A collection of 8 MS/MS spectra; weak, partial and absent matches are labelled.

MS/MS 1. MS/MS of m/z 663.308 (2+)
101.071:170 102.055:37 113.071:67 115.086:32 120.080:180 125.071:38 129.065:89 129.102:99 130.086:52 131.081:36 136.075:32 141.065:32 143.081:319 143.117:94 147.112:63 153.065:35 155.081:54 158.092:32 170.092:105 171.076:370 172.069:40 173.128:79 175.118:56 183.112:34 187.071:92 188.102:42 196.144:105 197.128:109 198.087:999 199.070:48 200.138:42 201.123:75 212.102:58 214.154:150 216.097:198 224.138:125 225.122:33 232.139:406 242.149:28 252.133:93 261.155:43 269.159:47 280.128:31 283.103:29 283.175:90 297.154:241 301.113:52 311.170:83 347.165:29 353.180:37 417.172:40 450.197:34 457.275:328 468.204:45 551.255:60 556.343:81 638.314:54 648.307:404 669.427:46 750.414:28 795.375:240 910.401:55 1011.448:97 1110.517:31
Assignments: 175.118 is y1 +R; 232.139 is y2 +G; 347.165 is y3 +D; 551.255 is y5 +GF; 648.307 is y6 +P; 795.375 is y7 +F; 910.401 is y8 +D; 1011.448 is y9 +T; 1110.517 is y10 +V; 216.097 is b2 +(cam)-GT; 158.092 is y1-NH3; 198.087 is b2-H2O; 297.154 is b3-H2O; 188.102 is a2; 155.081 is int(PG); 173.128 is int(TV-CO); 183.112 is int(TV-H2O); 201.123 is int(TV); 417.172 is int(DFPG); 120.080 is immonium F
Suggested sequence: (cam)-GTVTDFPGFDGR, leaning

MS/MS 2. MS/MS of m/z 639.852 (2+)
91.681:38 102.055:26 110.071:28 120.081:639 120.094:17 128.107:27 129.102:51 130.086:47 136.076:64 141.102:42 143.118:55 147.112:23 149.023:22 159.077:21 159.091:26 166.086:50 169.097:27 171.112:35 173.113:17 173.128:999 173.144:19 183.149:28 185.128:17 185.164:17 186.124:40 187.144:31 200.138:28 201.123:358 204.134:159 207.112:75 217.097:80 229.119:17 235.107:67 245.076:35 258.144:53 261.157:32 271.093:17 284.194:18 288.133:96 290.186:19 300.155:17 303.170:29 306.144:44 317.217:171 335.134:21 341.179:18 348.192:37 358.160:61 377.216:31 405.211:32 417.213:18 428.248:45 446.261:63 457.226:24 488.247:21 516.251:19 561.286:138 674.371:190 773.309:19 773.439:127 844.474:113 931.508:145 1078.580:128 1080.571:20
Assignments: 147.112 is y1 +K; 446.261 is y3 +E(cam)L; 561.286 is y4 +D; 674.371 is y5 +L; 773.439 is y6 +V; 844.474 is y7 +A; 931.508 is y8 +S; 1078.580 is y9 +F; 201.123 is b2 +SI; 348.192 is b3 +F; 129.102 is y1-H2O; 130.086 is y1-NH3; 428.248 is y3-H2O; 417.213 is b4-H2O; 488.247 is b5-H2O; 173.128 is a2; 143.118 is int(AV-CO); 159.077 is int(SA); 171.112 is int(AV); 207.112 is int(FS-CO); 217.097 is int(FS-H2O); 229.119 is int(LD); 235.107 is int(FS); 258.144 is int(SAV); 261.157 is int(IF); 284.194 is int(AVL); 288.133 is int(FSA-H2O); 300.155 is int(E(cam)L); 306.144 is int(FSA); 405.211 is int(FSAV); 120.081 is immonium F
Suggested sequence: SIFSAVLDE(cam)LK, doubtful / SIFSAVLDELK(cam), doubtful
These differ only in where the modification sits.

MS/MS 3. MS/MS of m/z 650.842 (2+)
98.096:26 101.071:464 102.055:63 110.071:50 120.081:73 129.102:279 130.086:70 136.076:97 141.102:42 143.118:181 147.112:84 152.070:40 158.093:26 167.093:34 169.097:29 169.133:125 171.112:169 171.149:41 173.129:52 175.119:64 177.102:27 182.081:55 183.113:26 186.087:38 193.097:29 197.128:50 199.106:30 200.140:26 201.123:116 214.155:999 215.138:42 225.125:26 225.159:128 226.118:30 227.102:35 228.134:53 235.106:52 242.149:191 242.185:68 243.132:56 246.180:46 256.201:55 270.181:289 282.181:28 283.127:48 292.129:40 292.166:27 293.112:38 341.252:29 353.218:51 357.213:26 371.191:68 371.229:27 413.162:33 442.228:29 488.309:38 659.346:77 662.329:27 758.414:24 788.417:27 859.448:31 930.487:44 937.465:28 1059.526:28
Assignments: 147.112 is y1 +K; 246.180 is y2 +V; 488.309 is y4 +LE; 788.417 is y7 +NAD; 859.448 is y8 +A; 930.487 is y9 +A; 1059.526 is y10 +E; 242.149 is b2 +(cam)-AL; 371.191 is b3 +E; 442.228 is b4 +A; 129.102 is y1-H2O; 130.086 is y1-NH3; 357.213 is y3-H2O; 101.071 is a1; 214.155 is a2; 158.093 is int(AN-CO); 186.087 is int(AN); 215.138 is int(LE-CO); 225.125 is int(LE-H2O); 243.132 is int(LE); 102.055 is immonium E
Suggested sequence: (cam)-ALEAANADLEVK, leaning

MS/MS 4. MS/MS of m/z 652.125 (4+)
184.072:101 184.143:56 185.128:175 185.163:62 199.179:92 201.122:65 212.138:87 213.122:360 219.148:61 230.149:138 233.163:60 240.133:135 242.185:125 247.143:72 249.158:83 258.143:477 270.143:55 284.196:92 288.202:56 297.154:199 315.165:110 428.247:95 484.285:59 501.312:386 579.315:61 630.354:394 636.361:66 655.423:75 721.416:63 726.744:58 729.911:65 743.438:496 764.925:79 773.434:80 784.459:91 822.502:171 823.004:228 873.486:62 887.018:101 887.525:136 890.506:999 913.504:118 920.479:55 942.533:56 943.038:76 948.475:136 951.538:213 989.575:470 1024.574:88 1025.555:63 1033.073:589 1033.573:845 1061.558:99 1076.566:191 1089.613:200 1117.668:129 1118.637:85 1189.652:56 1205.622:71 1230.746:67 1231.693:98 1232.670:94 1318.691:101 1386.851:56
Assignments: 288.202 is y2 +IR; 501.312 is y4 +NV; 630.354 is y5 +E; 743.438 is y6 +L; 890.506 is y7 +F; 989.575 is y8 +V; 1117.668 is y9 +K; 1230.746 is y10 +L; 1386.851 is y12 +GV; 822.502 is y14++ +TR; 887.018 is y15++ +E; 951.538 is y16++ +E; 1033.073 is y17++ +Y; 1089.613 is y18++ +I; 726.744 is y18+++; 258.143 is b2 +(cam)-IS; 315.165 is b3 +G; 428.247 is b4 +L; 773.434 is b20+++; 484.285 is y4-NH3; 873.486 is y7-NH3; 942.533 is y16-H2O++; 240.133 is b2-H2O; 297.154 is b3-H2O; 230.149 is a2; 219.148 is int(VF-CO); 242.185 is int(LK); 247.143 is int(VF); 284.196 is int(GLI); 823.004 is y14++ isotope; 887.525 is y15++ isotope; 943.038 is y16-H2O++ isotope; 1033.573 is y17++ isotope
Suggested sequence: (cam)-ISGLIYEETRGVLKVFLENVIR, doubtful / (cam)-ISGLIYEETRGVLKVFLENVLR, doubtful
The I/L forms fit the peaks equally well.

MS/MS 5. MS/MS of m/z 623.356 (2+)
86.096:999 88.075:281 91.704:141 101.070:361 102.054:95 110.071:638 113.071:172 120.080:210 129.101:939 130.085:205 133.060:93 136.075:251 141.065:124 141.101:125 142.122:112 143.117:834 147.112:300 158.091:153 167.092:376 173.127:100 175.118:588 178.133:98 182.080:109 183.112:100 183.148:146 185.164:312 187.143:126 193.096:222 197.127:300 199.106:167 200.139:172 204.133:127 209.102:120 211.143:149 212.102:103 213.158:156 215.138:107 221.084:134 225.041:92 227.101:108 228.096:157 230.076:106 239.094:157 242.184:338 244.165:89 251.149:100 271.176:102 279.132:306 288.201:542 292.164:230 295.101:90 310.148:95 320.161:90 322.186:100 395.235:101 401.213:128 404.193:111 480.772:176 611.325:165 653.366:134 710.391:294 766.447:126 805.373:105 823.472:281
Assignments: 175.118 is y1 +R; 288.201 is y2 +L; 611.325 is y4 +H(cam)E; 710.391 is y5 +V; 823.472 is y6 +L; 480.772 is y7++ +H; 215.138 is b2 +IT; 158.091 is y1-NH3; 271.176 is y2-NH3; 197.127 is b2-H2O; 187.143 is a2; 310.148 is int(TAH); 322.186 is int(AHL); 86.096 is immonium L/I; 102.054 is immonium E; 110.071 is immonium H
Suggested sequence: ITAHLVH(cam)ELR, leaning / ITAHLVHE(cam)LR, doubtful
These differ only in where the modification sits.

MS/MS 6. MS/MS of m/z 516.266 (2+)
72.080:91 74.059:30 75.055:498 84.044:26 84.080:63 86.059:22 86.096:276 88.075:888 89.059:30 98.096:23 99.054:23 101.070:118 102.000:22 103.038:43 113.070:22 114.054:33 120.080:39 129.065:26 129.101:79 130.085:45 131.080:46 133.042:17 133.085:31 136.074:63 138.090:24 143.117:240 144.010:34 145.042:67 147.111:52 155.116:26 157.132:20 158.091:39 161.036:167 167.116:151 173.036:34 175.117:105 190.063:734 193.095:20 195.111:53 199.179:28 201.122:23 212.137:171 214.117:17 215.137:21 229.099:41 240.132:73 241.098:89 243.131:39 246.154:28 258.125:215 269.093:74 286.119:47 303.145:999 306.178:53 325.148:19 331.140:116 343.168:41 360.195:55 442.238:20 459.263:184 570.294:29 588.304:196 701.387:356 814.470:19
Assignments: 147.111 is y1 +K; 588.304 is y5; 701.387 is y6 +I; 814.470 is y7 +I; 331.140 is b2 +(cam)-C(cam)I; 129.101 is y1-H2O; 130.085 is y1-NH3; 570.294 is y5-H2O; 190.063 is a1; 303.145 is a2; 74.059 is immonium T; 84.044 is immonium E-H2O; 84.080 is immonium K-NH3; 86.096 is immonium L/I; 133.042 is immonium C(cam)
Suggested sequence: (cam)-C(cam)IIPNETK, doubtful / (cam)-C(cam)LIPNETK, doubtful
The I/L forms fit the peaks equally well.

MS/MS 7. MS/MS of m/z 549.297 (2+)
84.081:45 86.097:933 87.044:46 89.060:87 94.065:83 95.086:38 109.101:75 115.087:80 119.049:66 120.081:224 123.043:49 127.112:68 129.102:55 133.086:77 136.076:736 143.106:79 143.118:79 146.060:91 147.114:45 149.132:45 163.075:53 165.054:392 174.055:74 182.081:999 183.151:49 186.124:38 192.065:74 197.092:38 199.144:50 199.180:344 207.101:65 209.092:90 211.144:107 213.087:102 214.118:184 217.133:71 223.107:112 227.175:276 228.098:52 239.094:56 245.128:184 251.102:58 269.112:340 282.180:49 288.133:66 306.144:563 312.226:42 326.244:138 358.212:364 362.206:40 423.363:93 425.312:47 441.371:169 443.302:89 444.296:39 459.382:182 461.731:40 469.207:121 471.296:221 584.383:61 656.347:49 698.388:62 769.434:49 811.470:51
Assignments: 182.081 is y1 +Y; 269.112 is y2 +S; 211.144 is b2 +IP; 358.212 is b3 +F; 471.296 is b4 +L; 584.383 is b5 +L; 251.102 is y2-H2O; 811.470 is b8-H2O; 183.151 is a2; 443.302 is a4; 199.180 is int(LL-CO); 217.133 is int(PF-CO); 227.175 is int(LL); 245.128 is int(PF); 86.097 is immonium L/I; 120.081 is immonium F; 136.076 is immonium Y
Suggested sequence: IPFLLSGTSY, confident
Monoisotopic mass: 1096.5805 Da
Explained intensity: 55%
Specificity: one end was not made by the enzyme

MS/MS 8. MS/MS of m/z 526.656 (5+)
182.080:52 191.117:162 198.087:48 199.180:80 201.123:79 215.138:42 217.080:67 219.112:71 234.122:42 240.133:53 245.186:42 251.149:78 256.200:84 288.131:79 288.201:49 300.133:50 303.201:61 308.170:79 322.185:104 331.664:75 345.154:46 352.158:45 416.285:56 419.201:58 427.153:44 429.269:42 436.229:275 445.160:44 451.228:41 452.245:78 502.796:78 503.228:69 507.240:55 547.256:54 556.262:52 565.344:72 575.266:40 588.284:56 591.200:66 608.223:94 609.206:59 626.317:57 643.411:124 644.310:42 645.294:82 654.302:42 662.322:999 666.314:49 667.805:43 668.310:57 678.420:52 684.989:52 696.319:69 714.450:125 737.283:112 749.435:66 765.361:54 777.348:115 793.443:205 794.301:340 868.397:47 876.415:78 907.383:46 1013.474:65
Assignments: 322.185 is y2 +FR; 436.229 is y3 +N; 662.322 is y5 +PE; 331.664 is y5++; 777.348 is y6 +D; 876.415 is y7 +V; 1013.474 is y8 +H; 507.240 is y8++; 765.361 is y12++; 556.262 is y13+++ +H; 419.201 is y3-NH3; 547.256 is y4-H2O; 644.310 is y5-H2O; 645.294 is y5-NH3; 198.087 is b2-H2O; 345.154 is b3-H2O; 352.158 is int(HVD)
Suggested sequence: (cam)-GTFASLSELHC(cam)DKLHVDPENFR, tentative

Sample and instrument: The proteins had been digested by trypsin. Fragmented using HCD.